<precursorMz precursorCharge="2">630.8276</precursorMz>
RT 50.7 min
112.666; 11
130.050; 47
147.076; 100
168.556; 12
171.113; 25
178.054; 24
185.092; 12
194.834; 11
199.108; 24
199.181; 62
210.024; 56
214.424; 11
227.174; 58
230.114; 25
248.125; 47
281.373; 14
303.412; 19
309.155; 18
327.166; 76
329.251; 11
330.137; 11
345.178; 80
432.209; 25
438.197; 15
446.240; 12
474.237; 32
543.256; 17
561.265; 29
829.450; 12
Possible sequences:
  ILEPTQFSPTQ, almost certain, 99%
Formula: C57H89N13O19 | Calculated monoisotopic mass: 1259.6398 Da | Observed mass: 1259.641 Da | Residues whose order the peaks leave open: E3-F7
Peak identities: y(1)-NH3 (130.050), y(1) (147.076), int PT-CO (171.113), int SP (185.092), int PT (199.108), a(2) (199.181), b(2) (227.174), y(2)-H2O (230.114), y(2) (248.125), y(3)-H2O (327.166), y(3) (345.178), y(4) (432.209), int PTQF (474.237), y(5)-H2O (561.265), b(7) (829.450)

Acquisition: Protease: trypsin. Note that the data were acquired on Q Exactive with HCD fragmentation.